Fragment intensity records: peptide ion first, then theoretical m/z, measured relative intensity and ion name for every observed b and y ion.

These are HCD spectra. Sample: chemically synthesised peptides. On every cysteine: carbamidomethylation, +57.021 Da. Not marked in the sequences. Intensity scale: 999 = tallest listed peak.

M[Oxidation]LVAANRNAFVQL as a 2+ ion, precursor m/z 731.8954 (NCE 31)
132.102 70 y1
260.160 500 y2
261.127 799 b2
359.229 120 y3
360.195 999 b3
431.232 90 b4
443.732 120 b8++
479.250 649 b9++
502.269 40 b5
506.297 30 y4
552.785 180 b10++
602.319 70 b11++
666.348 20 b12++
772.413 40 b7
847.478 50 y7
886.456 30 b8
957.493 290 b9
961.521 130 y8
1032.558 240 y9
1103.596 739 y10
1104.562 719 b10
1202.664 380 y11
1203.630 809 b11
1315.748 20 y12

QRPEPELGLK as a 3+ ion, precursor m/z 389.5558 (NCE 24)
143.087 20 b2++
147.113 360 y1
191.614 20 b3++
215.655 100 y4++
256.135 200 b4++
260.197 100 y2
285.167 240 b2
304.661 150 b5++
317.218 699 y3
328.703 719 y6++
369.182 100 b6++
382.220 40 b3
425.725 20 b7++
430.302 999 y4
441.750 160 y8++
454.235 20 b8++
511.262 769 b4
519.801 130 y9++
559.345 320 y5
608.315 20 b5
656.398 679 y6
737.358 230 b6
785.440 20 y7
882.493 50 y8
907.463 30 b8

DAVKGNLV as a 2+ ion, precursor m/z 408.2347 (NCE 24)
118.086 809 y1
187.071 440 b2
231.170 120 y2
286.140 70 b3
293.153 30 b6++
315.203 20 y6++
349.695 30 b7++
350.721 10 y7++
402.235 10 y4
471.256 20 b5
530.330 310 y5
585.299 999 b6
629.398 689 y6
698.383 949 b7

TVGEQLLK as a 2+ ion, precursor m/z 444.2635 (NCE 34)
147.113 110 y1
201.123 220 b2
258.145 20 b3
260.197 180 y2
373.281 130 y3
501.340 90 y4
630.382 30 y5
687.404 999 y6
786.472 70 y7

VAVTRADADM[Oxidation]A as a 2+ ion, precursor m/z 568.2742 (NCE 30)
171.113 879 b2
237.090 340 y2
270.181 280 b3
352.117 170 y3
450.233 370 b9++
713.394 350 b7
784.431 280 b8
866.367 440 y8
899.458 999 b9
965.436 699 y9
1036.473 300 y10

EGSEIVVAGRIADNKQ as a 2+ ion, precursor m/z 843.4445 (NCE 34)
147.076 130 y1
187.071 80 b2
274.103 250 b3
275.171 150 y2
389.214 140 y3
403.146 549 b4
486.765 10 y9++
504.241 40 y4
516.230 260 b5
536.299 10 y10++
575.278 40 y5
585.833 50 y11++
615.298 130 b6
642.375 30 y12++
688.362 20 y6
706.896 20 y13++
714.367 30 b7
770.410 30 b15++
778.923 10 y15++
844.464 40 y7
901.485 400 y8
972.522 769 y9
998.527 70 b10
1071.591 999 y10
1111.611 50 b11
1170.659 939 y11
1182.648 70 b12
1283.743 200 y12
1297.675 310 b13
1411.718 100 b14
1499.818 10 y14
1539.812 60 b15

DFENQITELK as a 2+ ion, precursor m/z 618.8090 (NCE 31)
147.113 270 y1
260.197 420 y2
263.103 719 b2
389.239 190 y3
392.145 190 b3
490.287 819 y4
506.188 90 b4
561.295 30 y9++
603.371 490 y5
634.247 120 b5
731.430 250 y6
747.331 30 b6
845.473 879 y7
974.515 999 y8

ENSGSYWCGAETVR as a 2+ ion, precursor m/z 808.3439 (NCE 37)
175.119 340 y1
244.093 130 b2
274.187 90 y2
331.125 30 b3
375.235 230 y3
475.178 30 b5
504.278 140 y4
575.315 70 y5
632.336 629 y6
792.367 999 y7
978.446 919 y8
1141.510 360 y9
1228.542 170 y10
1285.563 190 y11
1372.595 180 y12

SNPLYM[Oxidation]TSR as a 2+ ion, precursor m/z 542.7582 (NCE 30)
175.119 20 y1
202.082 220 b2
262.151 20 y2
299.135 40 b3
337.152 10 y5++
363.199 50 y3
393.694 10 y6++
412.219 10 b4
442.221 999 y7++
510.234 110 y4
673.297 410 y5
786.381 150 y6
883.434 350 y7

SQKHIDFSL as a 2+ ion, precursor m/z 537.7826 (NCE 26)
132.102 210 y1
216.098 360 b2
219.134 719 y2
355.185 110 b6++
366.202 170 y3
428.719 390 b7++
472.235 999 b8++
494.267 100 y8++
594.336 390 b5
709.363 410 b6
731.372 90 y6
856.431 500 b7
859.467 460 y7
943.463 230 b8

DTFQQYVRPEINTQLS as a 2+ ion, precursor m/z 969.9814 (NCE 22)
219.134 65 y2
347.193 115 y3
364.150 33 b3
448.240 82 y4
492.209 98 b4
562.283 98 y5
620.267 147 b5
675.367 33 y6
689.344 33 b11++
746.365 82 b12++
783.331 213 b6
788.410 98 y13++
796.889 213 b13++
860.918 573 b14++
861.944 65 y14++
882.399 311 b7
901.463 410 y8
917.460 999 b15++
1038.500 688 b8
1057.564 393 y9
1156.632 115 y10
1264.596 65 b10
1319.695 98 y11
1377.680 147 b11
1447.754 33 y12
1491.723 33 b12